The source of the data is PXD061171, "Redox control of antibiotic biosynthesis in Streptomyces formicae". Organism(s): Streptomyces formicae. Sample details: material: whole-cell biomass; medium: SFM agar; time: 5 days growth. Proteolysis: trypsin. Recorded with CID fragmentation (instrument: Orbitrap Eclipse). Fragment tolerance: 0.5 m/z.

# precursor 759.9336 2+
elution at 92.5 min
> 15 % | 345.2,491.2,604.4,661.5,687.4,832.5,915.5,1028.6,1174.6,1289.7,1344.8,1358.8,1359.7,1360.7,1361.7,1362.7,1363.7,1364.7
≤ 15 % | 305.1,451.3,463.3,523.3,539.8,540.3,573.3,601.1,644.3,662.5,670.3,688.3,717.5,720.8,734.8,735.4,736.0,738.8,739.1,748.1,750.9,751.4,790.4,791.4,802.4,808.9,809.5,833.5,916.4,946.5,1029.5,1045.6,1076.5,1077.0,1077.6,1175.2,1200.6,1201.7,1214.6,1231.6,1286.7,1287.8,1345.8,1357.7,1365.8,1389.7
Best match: (+304.21)-WLLDNVEGLR
Posterior probability: 99%
Elemental formula: C63[13C]7H112N16[15N]2O19 | Precursor error: -0.0 ppm | Share of listed intensity explained: 51% | Species: Streptomyces formicae | Residues whose order the peaks leave open: none
Peak identities:
* 345.2 = y3+
* 463.3 = a1+
* 491.2 = b1+
* 573.3 = y5+
* 604.4 = b2+
* 670.3 = y6-NH3+
* 687.4 = y6+
* 688.3 = y6+ isotope
* 717.5 = b3+
* 750.9 = precursor-H2O++
* 802.4 = y7+
* 832.5 = b4+
* 833.5 = b4+ isotope
* 915.5 = y8+
* 916.4 = y8+ isotope
* 946.5 = b5+
* 1028.6 = y9+
* 1029.5 = y9+ isotope
* 1045.6 = b6+
* 1174.6 = b7+
* 1214.6 = b8-NH3+
* 1231.6 = b8+
* 1344.8 = b9+
* 1345.8 = b9+ isotope